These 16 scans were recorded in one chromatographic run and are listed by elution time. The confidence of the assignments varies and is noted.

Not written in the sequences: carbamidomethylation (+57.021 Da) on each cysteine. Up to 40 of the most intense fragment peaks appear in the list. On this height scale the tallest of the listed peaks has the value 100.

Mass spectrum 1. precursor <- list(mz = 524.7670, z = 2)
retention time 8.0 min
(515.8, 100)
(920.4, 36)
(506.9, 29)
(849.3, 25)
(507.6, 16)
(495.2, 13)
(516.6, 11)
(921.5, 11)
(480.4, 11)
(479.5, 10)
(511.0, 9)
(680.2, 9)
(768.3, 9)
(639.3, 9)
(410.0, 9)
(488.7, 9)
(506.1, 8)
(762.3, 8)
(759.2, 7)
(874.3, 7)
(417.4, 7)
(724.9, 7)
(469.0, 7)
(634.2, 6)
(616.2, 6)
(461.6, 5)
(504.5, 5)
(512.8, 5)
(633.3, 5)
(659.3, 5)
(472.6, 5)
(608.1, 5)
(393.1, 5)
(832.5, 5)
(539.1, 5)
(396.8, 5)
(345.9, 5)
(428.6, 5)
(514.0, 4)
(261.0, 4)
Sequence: unknown

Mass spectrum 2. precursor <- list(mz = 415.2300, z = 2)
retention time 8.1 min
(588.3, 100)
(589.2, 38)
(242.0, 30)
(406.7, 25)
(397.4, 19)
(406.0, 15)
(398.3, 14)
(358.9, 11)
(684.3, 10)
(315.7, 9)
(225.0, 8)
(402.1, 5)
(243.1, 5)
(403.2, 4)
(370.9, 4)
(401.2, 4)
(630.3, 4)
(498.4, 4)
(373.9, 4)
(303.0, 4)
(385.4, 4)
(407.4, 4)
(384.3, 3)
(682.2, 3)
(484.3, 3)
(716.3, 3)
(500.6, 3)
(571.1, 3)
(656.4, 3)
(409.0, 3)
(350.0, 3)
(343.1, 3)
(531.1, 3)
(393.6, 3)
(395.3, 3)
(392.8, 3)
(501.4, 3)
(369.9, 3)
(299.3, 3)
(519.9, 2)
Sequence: LQGEVQR
Confidence: high, 85%
Close rivals: another sequence or form [very low, 15%]
Molecular formula: C34H60N12O12 | Theoretical neutral mass: 828.4454 Da | Precursor error: +0.1 ppm | Bonds covered: 5 of 6 | Protein: Vesicle-associated membrane protein-associated protein B (Vapb, Q9QY76) | Order taken from the database: Q6-R7
Fragment assignments:
(588.3, 100) y5+
(589.2, 38) y5+ M+1
(242.0, 30) b2+
(406.7, 25) unknown
(397.4, 19) unknown
(406.0, 15) prec-H2O++
(398.3, 14) unknown
(358.9, 11) y6++
(684.3, 10) unknown
(315.7, 9) unknown
(225.0, 8) b2-NH3+
(402.1, 5) y3+
(243.1, 5) unknown
(403.2, 4) unknown
(370.9, 4) unknown
(401.2, 4) unknown
(630.3, 4) unknown
(498.4, 4) unknown
(373.9, 4) unknown
(303.0, 4) y2+
(385.4, 4) unknown
(407.4, 4) unknown
(384.3, 3) unknown
(682.2, 3) unknown
(484.3, 3) unknown
(716.3, 3) y6+
(500.6, 3) unknown
(571.1, 3) unknown
(656.4, 3) unknown
(409.0, 3) unknown
(350.0, 3) unknown
(343.1, 3) unknown
(531.1, 3) y4+
(393.6, 3) unknown
(395.3, 3) unknown
(392.8, 3) unknown
(501.4, 3) unknown
(369.9, 3) unknown
(299.3, 3) b3+
(519.9, 2) unknown

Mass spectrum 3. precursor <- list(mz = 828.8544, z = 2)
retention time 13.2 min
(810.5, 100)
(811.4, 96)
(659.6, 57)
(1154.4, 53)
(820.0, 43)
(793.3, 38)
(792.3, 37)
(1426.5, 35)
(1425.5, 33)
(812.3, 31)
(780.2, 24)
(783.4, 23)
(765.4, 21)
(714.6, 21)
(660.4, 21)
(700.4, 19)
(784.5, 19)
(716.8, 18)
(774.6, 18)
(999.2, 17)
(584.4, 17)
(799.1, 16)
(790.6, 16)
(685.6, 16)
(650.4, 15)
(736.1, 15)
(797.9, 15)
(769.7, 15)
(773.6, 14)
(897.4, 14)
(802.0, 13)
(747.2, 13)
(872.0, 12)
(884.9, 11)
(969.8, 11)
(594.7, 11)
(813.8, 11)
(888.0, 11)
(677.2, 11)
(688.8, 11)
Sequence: no peptide assigned

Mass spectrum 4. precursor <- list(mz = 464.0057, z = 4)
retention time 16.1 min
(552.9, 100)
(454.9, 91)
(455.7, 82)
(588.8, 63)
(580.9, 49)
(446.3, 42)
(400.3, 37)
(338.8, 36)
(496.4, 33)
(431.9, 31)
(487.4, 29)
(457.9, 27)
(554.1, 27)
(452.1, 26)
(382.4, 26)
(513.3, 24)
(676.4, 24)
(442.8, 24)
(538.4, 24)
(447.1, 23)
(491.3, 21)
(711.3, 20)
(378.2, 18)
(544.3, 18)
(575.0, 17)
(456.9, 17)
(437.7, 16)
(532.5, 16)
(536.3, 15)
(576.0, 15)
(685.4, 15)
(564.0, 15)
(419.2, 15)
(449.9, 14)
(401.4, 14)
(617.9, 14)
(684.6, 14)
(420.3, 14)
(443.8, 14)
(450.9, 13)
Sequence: no peptide assigned

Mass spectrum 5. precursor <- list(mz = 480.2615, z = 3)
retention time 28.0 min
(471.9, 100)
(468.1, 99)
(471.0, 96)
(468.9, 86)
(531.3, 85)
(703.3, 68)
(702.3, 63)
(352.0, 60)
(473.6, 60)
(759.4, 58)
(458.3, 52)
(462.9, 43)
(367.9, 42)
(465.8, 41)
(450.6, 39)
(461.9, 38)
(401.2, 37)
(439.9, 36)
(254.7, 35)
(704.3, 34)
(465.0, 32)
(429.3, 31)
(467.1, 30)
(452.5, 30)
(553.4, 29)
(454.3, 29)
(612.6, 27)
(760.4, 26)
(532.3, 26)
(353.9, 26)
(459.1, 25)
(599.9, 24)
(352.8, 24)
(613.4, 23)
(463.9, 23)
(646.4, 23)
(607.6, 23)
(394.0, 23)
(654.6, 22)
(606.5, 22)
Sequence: unidentified

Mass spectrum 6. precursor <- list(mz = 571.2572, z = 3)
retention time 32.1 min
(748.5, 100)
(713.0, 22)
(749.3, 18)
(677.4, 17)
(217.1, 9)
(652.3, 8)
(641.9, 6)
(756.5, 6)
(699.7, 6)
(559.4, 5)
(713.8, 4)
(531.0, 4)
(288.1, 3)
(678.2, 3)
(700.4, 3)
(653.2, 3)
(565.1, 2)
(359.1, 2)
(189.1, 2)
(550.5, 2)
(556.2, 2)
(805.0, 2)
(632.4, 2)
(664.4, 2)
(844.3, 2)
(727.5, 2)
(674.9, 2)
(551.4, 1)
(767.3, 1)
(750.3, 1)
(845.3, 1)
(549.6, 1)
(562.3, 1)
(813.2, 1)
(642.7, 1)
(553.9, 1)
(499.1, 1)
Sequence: no reliable match

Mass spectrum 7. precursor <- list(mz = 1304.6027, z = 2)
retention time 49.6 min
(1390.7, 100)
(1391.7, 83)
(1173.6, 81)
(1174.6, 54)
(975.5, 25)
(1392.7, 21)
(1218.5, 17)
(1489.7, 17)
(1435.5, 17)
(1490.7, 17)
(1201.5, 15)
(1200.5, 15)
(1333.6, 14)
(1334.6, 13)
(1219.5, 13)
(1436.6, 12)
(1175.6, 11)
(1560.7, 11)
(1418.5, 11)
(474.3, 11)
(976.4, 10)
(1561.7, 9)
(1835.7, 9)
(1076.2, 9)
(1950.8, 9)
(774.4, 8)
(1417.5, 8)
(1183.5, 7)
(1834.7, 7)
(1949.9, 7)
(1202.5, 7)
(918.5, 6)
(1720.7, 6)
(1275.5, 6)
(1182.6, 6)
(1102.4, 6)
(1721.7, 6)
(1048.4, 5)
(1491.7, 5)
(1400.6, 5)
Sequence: AAGAM(+15.99)AGAAGGSGAGGSGGASGSGPSGLGSGSKK
Confidence: low, 60%
Close rivals: another sequence or form [low, 40%]
Fragment assignments:
(1390.7, 100) y17+
(1391.7, 83) y17+ M+1
(1173.6, 81) unknown
(1174.6, 54) unknown
(975.5, 25) unknown
(1392.7, 21) unknown
(1218.5, 17) b17+
(1489.7, 17) unknown
(1435.5, 17) unknown
(1490.7, 17) unknown
(1201.5, 15) unknown
(1200.5, 15) b17-H2O+
(1333.6, 14) y16+
(1334.6, 13) y16+ M+1
(1219.5, 13) b17+ M+1
(1436.6, 12) unknown
(1175.6, 11) unknown
(1560.7, 11) unknown
(1418.5, 11) unknown
(474.3, 11) unknown
(976.4, 10) unknown
(1561.7, 9) unknown
(1835.7, 9) unknown
(1076.2, 9) unknown
(1950.8, 9) unknown
(774.4, 8) a11+
(1417.5, 8) unknown
(1183.5, 7) unknown
(1834.7, 7) unknown
(1949.9, 7) unknown
(1202.5, 7) unknown
(918.5, 6) a13+
(1720.7, 6) unknown
(1275.5, 6) b18+
(1182.6, 6) unknown
(1102.4, 6) unknown
(1721.7, 6) unknown
(1048.4, 5) unknown
(1491.7, 5) unknown
(1400.6, 5) unknown

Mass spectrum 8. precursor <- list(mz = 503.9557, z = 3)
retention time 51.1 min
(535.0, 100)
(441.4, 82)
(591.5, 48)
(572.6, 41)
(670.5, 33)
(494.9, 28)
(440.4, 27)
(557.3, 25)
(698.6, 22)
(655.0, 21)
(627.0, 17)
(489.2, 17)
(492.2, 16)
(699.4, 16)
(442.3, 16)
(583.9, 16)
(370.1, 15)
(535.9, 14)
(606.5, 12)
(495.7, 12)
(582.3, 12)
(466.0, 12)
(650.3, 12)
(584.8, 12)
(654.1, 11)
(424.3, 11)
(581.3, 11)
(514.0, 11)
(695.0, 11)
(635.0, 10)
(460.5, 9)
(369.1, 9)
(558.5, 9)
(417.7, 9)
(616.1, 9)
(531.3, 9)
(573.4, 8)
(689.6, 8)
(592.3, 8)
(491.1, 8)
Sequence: LGSALGGPYLGVHLR
Confidence: high, 85%
Close rivals: another sequence or form [very low, 15%]
Molecular formula: C69H112N20O18 | Theoretical neutral mass: 1508.8463 Da | Precursor error: -0.7 ppm | Bonds covered: 5 of 14 | Protein: GDP-fucose protein O-fucosyltransferase 2 (Pofut2, Q8VHI3) | Order taken from the database: L1-G2, G6-L10, G11-R15
Fragment assignments:
(535.0, 100) y10++
(441.4, 82) unknown
(591.5, 48) y11++
(572.6, 41) unknown
(670.5, 33) y13++
(494.9, 28) unknown
(440.4, 27) unknown
(557.3, 25) unknown
(698.6, 22) unknown
(655.0, 21) unknown
(627.0, 17) y12++
(489.2, 17) unknown
(492.2, 16) unknown
(699.4, 16) unknown
(442.3, 16) unknown
(583.9, 16) unknown
(370.1, 15) unknown
(535.9, 14) unknown
(606.5, 12) unknown
(495.7, 12) unknown
(582.3, 12) unknown
(466.0, 12) unknown
(650.3, 12) unknown
(584.8, 12) unknown
(654.1, 11) unknown
(424.3, 11) b5-H2O+
(581.3, 11) y5+
(514.0, 11) unknown
(695.0, 11) unknown
(635.0, 10) unknown
(460.5, 9) unknown
(369.1, 9) unknown
(558.5, 9) unknown
(417.7, 9) unknown
(616.1, 9) unknown
(531.3, 9) unknown
(573.4, 8) unknown
(689.6, 8) unknown
(592.3, 8) unknown
(491.1, 8) unknown

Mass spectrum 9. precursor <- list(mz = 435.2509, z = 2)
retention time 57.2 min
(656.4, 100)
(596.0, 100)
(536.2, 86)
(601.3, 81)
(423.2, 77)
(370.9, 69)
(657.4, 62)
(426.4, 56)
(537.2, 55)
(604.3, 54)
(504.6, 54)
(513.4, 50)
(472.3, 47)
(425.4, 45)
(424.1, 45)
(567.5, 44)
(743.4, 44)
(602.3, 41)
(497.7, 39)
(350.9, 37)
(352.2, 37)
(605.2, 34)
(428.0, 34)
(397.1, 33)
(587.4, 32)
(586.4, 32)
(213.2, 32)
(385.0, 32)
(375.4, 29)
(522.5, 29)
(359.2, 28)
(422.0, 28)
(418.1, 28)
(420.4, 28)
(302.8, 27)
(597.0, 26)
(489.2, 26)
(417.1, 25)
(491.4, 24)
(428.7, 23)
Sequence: (+42.01)-ASRAAPVR
Confidence: very low, 30%
Close rivals: another sequence or form [moderate, 70%]
Fragment assignments:
(656.4, 100) unknown
(596.0, 100) b6+
(536.2, 86) unknown
(601.3, 81) unknown
(423.2, 77) unknown
(370.9, 69) y3+
(657.4, 62) unknown
(426.4, 56) prec-H2O++
(537.2, 55) unknown
(604.3, 54) unknown
(504.6, 54) unknown
(513.4, 50) unknown
(472.3, 47) unknown
(425.4, 45) unknown
(424.1, 45) unknown
(567.5, 44) unknown
(743.4, 44) unknown
(602.3, 41) unknown
(497.7, 39) unknown
(350.9, 37) unknown
(352.2, 37) unknown
(605.2, 34) unknown
(428.0, 34) b4+
(397.1, 33) unknown
(587.4, 32) unknown
(586.4, 32) unknown
(213.2, 32) unknown
(385.0, 32) unknown
(375.4, 29) unknown
(522.5, 29) unknown
(359.2, 28) unknown
(422.0, 28) unknown
(418.1, 28) unknown
(420.4, 28) unknown
(302.8, 27) unknown
(597.0, 26) b6+ M+1
(489.2, 26) unknown
(417.1, 25) unknown
(491.4, 24) unknown
(428.7, 23) unknown

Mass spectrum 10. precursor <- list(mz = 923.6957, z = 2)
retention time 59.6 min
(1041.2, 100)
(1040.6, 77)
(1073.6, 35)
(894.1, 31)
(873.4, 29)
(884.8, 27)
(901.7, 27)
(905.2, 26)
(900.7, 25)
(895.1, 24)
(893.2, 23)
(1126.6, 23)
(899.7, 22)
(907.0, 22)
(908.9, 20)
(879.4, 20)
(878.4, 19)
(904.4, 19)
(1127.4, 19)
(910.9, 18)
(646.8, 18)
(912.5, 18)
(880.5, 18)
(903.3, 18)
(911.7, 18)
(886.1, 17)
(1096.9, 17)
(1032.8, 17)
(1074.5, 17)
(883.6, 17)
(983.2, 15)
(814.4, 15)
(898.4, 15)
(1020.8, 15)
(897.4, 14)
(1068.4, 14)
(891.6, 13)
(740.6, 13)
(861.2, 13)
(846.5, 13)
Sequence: no confident match

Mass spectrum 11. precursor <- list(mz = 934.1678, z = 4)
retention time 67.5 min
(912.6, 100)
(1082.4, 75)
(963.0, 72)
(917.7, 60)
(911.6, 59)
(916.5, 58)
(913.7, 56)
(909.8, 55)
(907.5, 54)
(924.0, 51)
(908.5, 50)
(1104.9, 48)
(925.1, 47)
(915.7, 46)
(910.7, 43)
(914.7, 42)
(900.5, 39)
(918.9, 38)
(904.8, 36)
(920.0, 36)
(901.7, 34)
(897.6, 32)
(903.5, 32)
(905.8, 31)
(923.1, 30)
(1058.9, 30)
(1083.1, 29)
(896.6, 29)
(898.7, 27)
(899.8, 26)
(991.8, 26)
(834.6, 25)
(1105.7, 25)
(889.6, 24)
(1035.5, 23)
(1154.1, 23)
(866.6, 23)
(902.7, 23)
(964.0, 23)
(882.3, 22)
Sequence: unknown

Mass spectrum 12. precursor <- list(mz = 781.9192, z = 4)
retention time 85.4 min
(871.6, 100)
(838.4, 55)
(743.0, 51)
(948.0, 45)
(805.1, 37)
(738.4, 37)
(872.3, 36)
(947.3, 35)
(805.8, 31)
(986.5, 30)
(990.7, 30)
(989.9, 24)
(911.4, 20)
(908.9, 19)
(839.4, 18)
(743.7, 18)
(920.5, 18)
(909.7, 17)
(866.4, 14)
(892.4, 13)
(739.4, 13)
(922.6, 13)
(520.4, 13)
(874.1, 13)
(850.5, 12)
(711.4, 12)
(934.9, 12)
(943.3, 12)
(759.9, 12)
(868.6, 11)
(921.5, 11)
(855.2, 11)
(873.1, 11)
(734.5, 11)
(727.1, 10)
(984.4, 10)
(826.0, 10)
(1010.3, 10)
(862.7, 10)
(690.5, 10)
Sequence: no peptide assigned

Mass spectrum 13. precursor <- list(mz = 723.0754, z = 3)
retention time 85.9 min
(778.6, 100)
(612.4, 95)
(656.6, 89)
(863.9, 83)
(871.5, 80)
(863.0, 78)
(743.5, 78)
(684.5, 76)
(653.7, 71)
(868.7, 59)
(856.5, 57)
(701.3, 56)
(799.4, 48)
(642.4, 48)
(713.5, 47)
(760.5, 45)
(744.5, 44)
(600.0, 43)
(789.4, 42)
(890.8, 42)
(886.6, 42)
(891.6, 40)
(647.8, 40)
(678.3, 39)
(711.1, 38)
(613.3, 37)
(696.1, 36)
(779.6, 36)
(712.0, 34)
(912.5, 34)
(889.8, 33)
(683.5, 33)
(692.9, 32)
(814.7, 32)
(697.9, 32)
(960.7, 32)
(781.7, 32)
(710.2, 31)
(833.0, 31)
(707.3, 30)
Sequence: no confident match

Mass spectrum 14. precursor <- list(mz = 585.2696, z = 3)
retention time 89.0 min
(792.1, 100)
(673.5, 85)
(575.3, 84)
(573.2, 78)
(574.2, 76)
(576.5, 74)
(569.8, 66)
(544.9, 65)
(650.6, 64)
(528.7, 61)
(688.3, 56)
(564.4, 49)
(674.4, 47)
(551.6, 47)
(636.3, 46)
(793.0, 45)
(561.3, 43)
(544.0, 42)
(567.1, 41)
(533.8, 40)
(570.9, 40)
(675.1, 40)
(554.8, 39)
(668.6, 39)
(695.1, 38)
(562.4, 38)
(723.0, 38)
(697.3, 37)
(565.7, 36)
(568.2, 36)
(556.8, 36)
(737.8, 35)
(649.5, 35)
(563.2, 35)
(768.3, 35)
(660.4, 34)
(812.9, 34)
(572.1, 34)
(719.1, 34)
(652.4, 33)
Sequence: not identified

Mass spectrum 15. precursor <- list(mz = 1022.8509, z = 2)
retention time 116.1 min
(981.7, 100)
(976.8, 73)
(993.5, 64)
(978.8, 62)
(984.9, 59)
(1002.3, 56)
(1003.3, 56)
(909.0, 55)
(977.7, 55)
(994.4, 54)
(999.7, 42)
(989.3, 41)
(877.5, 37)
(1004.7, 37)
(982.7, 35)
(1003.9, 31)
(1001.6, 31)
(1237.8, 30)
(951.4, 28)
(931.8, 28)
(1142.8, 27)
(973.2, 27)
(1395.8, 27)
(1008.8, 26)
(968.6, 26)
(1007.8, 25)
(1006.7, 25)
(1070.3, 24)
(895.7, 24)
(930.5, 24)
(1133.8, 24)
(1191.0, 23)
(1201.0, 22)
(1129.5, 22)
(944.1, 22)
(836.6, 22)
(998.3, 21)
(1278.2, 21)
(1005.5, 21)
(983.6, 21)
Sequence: unknown

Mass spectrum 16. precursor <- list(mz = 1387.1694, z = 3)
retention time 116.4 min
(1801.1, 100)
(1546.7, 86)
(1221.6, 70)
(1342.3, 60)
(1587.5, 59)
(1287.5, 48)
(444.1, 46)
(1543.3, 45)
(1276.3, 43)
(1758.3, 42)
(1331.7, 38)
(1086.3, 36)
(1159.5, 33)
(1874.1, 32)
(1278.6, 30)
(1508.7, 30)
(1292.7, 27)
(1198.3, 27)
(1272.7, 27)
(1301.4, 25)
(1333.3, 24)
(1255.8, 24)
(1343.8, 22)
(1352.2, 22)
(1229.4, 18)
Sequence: unidentified

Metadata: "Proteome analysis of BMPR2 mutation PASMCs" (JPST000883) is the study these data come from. Origin (species): Mus musculus. The sample: material: pulmonary artery smooth muscle cells; treatment: hypoxia. The digestion used trypsin. Which instrument? Orbitrap Fusion ETD. Fragment tolerance: 0.5 m/z.